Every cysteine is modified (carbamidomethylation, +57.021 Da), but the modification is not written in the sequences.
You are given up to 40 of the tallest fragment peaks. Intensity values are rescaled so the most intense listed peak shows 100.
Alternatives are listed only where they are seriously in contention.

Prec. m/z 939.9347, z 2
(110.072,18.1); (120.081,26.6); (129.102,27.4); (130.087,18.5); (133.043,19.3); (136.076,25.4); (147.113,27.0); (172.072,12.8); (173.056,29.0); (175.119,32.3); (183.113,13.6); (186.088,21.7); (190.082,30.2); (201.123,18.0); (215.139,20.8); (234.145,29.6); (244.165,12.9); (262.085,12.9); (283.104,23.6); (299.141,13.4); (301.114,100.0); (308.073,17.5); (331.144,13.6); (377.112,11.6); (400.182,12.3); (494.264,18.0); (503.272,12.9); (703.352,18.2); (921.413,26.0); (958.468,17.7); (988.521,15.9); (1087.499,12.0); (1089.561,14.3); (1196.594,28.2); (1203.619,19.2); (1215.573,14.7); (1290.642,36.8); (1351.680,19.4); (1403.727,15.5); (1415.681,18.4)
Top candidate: DGQVSLQEYM[Oxidation]AFM[Oxidation]ISK
Certainty: 90%
Alternative assignments: none
Formula: C81H127N19O28S2 | Mass error: +0.5 ppm | Matched intensity: 44% | Cleavages seen: 6 of 15 | Precursor neutral mass: 1877.855 Da
Fragment assignments:
b3 301.114
y2 234.145
b2 173.056
y1-18 129.102
y1 147.113
imm F 120.081
imm Y 136.076
b3-18 283.104
y1-17 130.087
y12-64 1415.681
y4 494.264
y8-64 958.468
y10-64 1215.573
b4 400.182

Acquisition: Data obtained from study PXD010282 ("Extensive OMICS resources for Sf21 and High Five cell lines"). Organisms in this study: Spodoptera frugiperda and Trichoplusia ni. Recorded for this sample: strain: Sf21; material: cells; extract: tryptic peptides, high pH reversed-phase prefractionated; method: MaxQuant Andromeda peak list, HCD FTMS. For digestion, trypsin was used. The software merged each recognised isotope cluster into one peak at charge 1.